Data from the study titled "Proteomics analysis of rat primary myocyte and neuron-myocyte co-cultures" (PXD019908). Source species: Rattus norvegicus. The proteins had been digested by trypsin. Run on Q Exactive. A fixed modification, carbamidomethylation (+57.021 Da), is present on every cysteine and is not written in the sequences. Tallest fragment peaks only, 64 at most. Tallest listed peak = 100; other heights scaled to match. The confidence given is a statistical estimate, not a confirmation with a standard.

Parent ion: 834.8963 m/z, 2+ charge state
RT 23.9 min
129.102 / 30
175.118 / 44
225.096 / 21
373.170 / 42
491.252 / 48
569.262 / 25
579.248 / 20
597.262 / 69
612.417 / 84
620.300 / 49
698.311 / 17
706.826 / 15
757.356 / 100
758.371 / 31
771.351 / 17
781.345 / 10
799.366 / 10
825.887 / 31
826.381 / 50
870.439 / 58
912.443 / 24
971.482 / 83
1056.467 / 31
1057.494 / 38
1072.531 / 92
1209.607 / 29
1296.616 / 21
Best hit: KEDSHTTLHETTNR (confidence 0.99)
Mods: none; Molecular formula: C67H109N23O27; Precursor error: -5.0 ppm; Matched intensity: 77%; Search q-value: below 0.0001; Organism: Rattus norvegicus; Precursor neutral mass: 1667.778 Da; Order taken from the database: K1-D3, T11-N13
Interpreted peaks:
129.102 / 30 ?
175.118 / 44 y1
225.096 / 21 int. SH
373.170 / 42 b3
491.252 / 48 y4
569.262 / 25 a5
579.248 / 20 b5-H2O
597.262 / 69 b5
612.417 / 84 ?
620.300 / 49 y5
698.311 / 17 b6
706.826 / 15 ?
757.356 / 100 y6
758.371 / 31 ?
771.351 / 17 ?
781.345 / 10 b7-H2O
799.366 / 10 b7
825.887 / 31 precursor-H2O(2+)
826.381 / 50 precursor-NH3(2+)
870.439 / 58 y7
912.443 / 24 b8
971.482 / 83 y8
1056.467 / 31 ?
1057.494 / 38 ?
1072.531 / 92 y9
1209.607 / 29 y10
1296.616 / 21 y11